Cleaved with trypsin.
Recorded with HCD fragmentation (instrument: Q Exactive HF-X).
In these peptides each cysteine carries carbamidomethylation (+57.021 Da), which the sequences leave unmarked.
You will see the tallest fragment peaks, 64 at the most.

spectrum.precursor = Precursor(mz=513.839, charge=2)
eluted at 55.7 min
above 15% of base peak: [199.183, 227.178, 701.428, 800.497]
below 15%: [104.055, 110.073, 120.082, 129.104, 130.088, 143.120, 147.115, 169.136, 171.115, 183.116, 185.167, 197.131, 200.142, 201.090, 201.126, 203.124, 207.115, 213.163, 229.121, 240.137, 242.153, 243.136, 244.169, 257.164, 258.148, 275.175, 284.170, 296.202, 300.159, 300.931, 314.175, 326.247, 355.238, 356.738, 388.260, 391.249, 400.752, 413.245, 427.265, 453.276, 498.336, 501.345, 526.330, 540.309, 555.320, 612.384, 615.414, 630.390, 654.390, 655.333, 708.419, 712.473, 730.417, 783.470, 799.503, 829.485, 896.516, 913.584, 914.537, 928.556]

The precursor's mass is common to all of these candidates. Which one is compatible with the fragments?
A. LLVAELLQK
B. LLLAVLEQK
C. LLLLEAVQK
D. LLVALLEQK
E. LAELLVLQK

Final answer: A, LLVAELLQK. How many b and y ions does each candidate match? 12 for A, 6 for B, 6 for C, 9 for D and 6 for E.

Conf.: almost certain, 99%
Peak labels: y1-H2O at 129.104, y1-NH3 at 130.088, internal-VA-CO at 143.120, y1 at 147.115, internal-VA at 171.115, internal-LV-CO at 185.167, a2 at 199.183, internal-AE at 201.090, internal-LV at 213.163, b2 at 227.178, internal-LQ at 242.153, internal-EL at 243.136, y2-H2O at 257.164, y2-NH3 at 258.148, y2 at 275.175, internal-VAE at 300.159, internal-AEL at 314.175, b3 at 326.247, internal-LLQ at 355.238, y3 at 388.260, y7^2 at 400.752, internal-LVAE at 413.245, a5 at 498.336, y4 at 501.345, b5 at 526.330, y5-H2O at 612.384, y5 at 630.390, y6 at 701.428, y7-NH3 at 783.470, y7 at 800.497, y8 at 913.584
Apparently also in the isolation window: IDSPLELIK [z=2] - b2 at 229.121, y5 at 615.414, y6 at 712.473, y7 at 799.503, y8 at 914.537